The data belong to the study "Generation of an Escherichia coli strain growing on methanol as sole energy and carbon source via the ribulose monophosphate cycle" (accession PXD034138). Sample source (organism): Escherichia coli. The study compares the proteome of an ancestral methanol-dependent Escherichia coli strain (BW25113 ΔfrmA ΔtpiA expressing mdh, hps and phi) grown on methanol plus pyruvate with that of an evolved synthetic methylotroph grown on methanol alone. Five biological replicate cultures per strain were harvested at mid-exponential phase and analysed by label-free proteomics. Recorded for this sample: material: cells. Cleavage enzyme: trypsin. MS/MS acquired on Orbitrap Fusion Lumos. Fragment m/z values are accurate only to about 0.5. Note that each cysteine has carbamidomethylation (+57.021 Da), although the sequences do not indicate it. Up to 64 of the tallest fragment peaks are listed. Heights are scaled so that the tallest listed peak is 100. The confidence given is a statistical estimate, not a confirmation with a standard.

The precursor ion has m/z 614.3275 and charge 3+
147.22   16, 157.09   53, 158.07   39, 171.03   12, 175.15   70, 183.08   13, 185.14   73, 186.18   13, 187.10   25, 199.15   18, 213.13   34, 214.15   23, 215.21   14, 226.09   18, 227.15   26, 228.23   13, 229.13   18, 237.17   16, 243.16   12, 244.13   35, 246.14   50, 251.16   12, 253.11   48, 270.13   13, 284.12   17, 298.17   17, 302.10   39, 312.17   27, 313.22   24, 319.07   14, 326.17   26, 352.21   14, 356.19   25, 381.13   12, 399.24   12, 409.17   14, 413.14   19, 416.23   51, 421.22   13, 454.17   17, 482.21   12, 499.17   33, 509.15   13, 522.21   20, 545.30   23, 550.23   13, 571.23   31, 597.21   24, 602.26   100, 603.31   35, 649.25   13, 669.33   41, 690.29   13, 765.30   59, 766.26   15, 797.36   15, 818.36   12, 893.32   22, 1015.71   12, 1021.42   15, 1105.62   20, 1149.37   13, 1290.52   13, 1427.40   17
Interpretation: (+43.01)-IAIVHDKQQYGEGLAR (toss-up)
Measured neutral mass: 1839.961 Da
Marked peaks: y1+ (175.15), y2+ (246.14), y4+ (416.23), y5+ (545.30), y6+ (602.26), y6++ (302.10), y7+ (765.30), y8+ (893.32), y9+ (1021.42), b1+ (157.09), b11++ (649.25), y2-NH3+ (229.13), y4-NH3+ (399.24), y6+ iso1 (603.31), y7+ iso1 (766.26)